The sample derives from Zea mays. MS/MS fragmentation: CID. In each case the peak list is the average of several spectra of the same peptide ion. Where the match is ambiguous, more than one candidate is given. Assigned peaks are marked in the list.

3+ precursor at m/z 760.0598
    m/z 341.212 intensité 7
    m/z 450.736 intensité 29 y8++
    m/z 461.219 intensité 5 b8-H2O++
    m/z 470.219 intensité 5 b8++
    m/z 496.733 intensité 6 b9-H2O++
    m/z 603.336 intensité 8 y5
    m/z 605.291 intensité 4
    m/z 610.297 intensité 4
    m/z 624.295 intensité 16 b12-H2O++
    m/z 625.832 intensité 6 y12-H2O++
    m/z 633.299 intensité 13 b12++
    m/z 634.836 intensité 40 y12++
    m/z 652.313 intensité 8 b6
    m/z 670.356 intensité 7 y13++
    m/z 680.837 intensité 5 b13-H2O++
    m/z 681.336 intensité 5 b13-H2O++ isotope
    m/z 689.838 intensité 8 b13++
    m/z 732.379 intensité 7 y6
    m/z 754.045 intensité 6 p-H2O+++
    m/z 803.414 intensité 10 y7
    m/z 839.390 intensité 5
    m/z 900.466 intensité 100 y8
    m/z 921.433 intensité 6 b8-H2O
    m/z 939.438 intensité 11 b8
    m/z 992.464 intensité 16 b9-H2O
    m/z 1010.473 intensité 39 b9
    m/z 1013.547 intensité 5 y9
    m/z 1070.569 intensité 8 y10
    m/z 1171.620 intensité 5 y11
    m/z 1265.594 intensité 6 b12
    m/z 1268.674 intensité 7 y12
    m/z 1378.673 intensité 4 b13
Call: C(cam)VLHAAWTAPTGLPAETLVDR
Assignment confidence: almost certain
Not ruled out: none
PTMs: carbamidomethylation on C1; Bonds covered: 10 of 20